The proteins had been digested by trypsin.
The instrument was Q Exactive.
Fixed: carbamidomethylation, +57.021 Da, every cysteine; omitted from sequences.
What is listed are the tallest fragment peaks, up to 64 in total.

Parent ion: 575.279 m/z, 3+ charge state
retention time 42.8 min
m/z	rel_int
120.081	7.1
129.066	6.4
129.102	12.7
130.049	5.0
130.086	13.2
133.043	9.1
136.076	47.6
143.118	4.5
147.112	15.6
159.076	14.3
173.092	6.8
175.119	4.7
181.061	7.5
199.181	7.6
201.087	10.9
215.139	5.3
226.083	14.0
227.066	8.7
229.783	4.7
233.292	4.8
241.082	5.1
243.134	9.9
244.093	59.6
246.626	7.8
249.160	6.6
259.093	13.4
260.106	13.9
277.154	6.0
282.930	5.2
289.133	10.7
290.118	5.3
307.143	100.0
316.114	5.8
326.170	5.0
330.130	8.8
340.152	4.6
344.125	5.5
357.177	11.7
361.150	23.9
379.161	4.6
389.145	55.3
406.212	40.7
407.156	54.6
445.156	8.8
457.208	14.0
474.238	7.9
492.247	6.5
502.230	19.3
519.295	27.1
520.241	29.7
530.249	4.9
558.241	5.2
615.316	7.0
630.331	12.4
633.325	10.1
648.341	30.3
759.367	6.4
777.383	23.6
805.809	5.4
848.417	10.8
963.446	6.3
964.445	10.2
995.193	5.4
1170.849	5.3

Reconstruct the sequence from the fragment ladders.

For precursor m/z 575.279 and charge 3+: neutral mass 1722.815 Da.

Stepping through the y ions from the C-terminus, beginning from water plus a proton (19.018):
y1 147.112: +128.094 = K
y2 307.143: +160.031 = C(+57.02)
y3 406.212: +99.069 = V
y4 519.295: +113.083 = L/I
y5 648.341: +129.046 = E
y6 777.383: +129.042 = E
y7 848.417: +71.034 = A
y8 963.446: +115.029 = D
Delta mass, final y ion to intact peptide (MH+): 760.38 = an open gap

b series | from N-terminus | start H+ (1.007):
b2 244.093: +243.086 = possibly D + Q, or E + N, or G + W (order not shown)
b3 407.156: +163.063 = Y
b4 520.241: +113.085 = L/I
b5 633.325: +113.084 = L/I

Between the cleavages of b 633.325 and y 963.446, by the precursor mass: 128.06 = Q

Result: [gap 243.086]YLLQDAEELVCK, incomplete where a mass is shown. L is written for L/I.

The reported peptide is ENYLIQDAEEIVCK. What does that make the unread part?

EN weighs 243.086, for the gap of 243.086.
Total: 1722.813 Da calculated, 1722.815 Da from the precursor.

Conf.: 99%
Fragment ions: 307.143 y2; 244.093 b2; 389.145 b3-H2O; 407.156 b3; 136.076 imm Y; 406.212 y3; 648.341 y5; 520.241 b4; 519.295 y4; 777.383 y6; 502.230 b4-H2O; 147.112 y1; 226.083 b2-H2O; 260.106 int. VC; 259.093 int. EE; 130.086 y1-NH3; 129.102 y1-H2O; 630.331 y5-H2O; 357.177 int. IQD; 201.087 int. AE; 848.417 y7; 289.133 y2-H2O; 633.325 b5; 243.134 int. EI; 133.043 imm C(cam); 330.130 int. AEE; 445.156 int. DAEE; 227.066 b2-NH3; 615.316 b5-H2O; 173.092 int. AE-CO; 249.160 int. YL-CO; 492.247 a4; 759.367 y6-H2O; 963.446 y8; 277.154 int. YL; 316.114 int. DAE; 215.139 int. EI-CO; 290.118 y2-NH3; 241.082 int. EE-H2O; 379.161 a3